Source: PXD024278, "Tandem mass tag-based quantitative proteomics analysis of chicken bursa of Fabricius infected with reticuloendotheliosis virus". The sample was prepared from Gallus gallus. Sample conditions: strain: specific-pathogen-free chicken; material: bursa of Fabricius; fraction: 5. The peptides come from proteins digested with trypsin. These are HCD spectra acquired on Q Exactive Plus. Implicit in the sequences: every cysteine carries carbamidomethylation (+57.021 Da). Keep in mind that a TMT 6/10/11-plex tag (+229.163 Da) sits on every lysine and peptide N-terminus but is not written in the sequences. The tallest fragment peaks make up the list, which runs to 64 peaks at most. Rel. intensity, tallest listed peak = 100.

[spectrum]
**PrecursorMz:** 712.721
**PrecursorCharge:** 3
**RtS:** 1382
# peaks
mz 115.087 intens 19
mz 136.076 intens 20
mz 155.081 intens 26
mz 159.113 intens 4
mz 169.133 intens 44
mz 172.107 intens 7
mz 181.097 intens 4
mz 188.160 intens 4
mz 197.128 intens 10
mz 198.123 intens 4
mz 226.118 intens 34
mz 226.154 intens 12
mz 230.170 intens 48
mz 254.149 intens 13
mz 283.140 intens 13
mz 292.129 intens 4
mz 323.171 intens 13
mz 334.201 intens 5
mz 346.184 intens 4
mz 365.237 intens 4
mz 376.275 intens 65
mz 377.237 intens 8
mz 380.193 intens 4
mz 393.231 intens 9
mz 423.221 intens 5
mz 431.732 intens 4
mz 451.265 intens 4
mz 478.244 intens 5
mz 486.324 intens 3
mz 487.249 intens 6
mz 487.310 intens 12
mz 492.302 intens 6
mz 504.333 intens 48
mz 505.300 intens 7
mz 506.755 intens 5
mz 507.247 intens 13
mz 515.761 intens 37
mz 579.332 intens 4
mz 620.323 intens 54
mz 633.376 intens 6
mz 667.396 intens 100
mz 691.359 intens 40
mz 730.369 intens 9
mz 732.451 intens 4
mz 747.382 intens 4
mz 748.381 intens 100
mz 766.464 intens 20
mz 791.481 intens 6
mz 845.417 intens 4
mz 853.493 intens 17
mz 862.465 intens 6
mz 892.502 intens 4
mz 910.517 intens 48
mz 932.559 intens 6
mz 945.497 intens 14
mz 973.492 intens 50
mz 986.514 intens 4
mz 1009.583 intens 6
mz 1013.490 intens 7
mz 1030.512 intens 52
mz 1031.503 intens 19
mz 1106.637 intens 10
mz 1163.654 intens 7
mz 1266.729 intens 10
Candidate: FQDAGPQGPVGSVYQK - firm
Bond coverage: 14 of 15
Protein match: Drebrin like (DBNL, A0A8V0Z2V6)
Neutral mass: 2135.141 Da
Interpreted peaks:
| m/z | ion |
|---|---|
| 376.275 | y1+ |
| 504.333 | y2+ |
| 667.396 | y3+ |
| 334.201 | y3++ |
| 766.464 | y4+ |
| 853.493 | y5+ |
| 910.517 | y6+ |
| 1009.583 | y7+ |
| 1106.637 | y8+ |
| 1163.654 | y9+ |
| 377.237 | b1+ |
| 505.300 | b2+ |
| 620.323 | b3+ |
| 691.359 | b4+ |
| 748.381 | b5+ |
| 973.492 | b7+ |
| 1030.512 | b8+ |
| 486.324 | y2-H2O+ |
| 487.310 | y2-NH3+ |
| 892.502 | y6-H2O+ |
| 730.369 | b5-H2O+ |
| 1013.490 | b8-NH3+ |
| 945.497 | a7+ |
| 155.081 | GP internal |
| 169.133 | PV-CO internal |
| 197.128 | PV internal |
| 198.123 | PQ-CO internal |
| 226.118 | PQ internal |
| 254.149 | GPV internal |
| 283.140 | GPQ internal |
| 292.129 | YQ internal |
| 380.193 | PQGP internal |
| 136.076 | imm(Y) |
| 230.170 | tag ion |